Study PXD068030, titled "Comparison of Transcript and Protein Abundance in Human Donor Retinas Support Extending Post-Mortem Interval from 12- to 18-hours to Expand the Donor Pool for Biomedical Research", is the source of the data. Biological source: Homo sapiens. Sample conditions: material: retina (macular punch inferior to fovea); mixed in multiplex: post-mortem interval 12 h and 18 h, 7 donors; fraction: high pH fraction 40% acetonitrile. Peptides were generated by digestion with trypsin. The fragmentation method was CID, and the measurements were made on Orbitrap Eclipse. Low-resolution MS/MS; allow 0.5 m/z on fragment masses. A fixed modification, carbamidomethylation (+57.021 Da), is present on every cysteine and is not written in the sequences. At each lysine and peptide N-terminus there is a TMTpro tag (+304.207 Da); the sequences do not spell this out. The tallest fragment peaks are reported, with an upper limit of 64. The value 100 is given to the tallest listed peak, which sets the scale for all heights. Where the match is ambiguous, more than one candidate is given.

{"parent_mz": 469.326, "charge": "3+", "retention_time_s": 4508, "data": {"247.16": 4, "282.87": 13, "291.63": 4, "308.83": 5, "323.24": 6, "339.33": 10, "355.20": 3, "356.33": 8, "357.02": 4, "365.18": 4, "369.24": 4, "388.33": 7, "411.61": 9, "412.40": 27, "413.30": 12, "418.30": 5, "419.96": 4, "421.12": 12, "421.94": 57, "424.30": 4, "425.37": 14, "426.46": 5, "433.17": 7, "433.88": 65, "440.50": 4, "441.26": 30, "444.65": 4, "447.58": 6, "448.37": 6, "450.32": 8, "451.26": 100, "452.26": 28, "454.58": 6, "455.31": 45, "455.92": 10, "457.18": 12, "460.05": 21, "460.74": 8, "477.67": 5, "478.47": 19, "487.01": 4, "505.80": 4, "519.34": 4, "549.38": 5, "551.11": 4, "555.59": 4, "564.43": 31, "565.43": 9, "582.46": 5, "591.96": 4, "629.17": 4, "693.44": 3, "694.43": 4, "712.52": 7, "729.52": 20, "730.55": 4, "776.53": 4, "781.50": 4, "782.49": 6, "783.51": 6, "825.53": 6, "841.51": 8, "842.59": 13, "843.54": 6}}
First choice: TLPILLK, favoured, 65%; alternatively LTPLILK, outside chance, 25%
The fragments do not clearly separate these candidates.
Measured neutral mass: 1404.956 Da
Interpreted peaks under the best match: y(1) 451.26, b(5)^2+ 421.94, y(2) 564.43, y(1) M+1 452.26, b(4) 729.52, b(6)^2+ 478.47, y(2)^2+ 282.87, b(5) 842.59, y(3)^2+ 339.33, y(2) M+1 565.43, b(4)-18^2+ 356.33, b(5) M+1 843.54, b(2) 519.34, b(4) M+1 730.55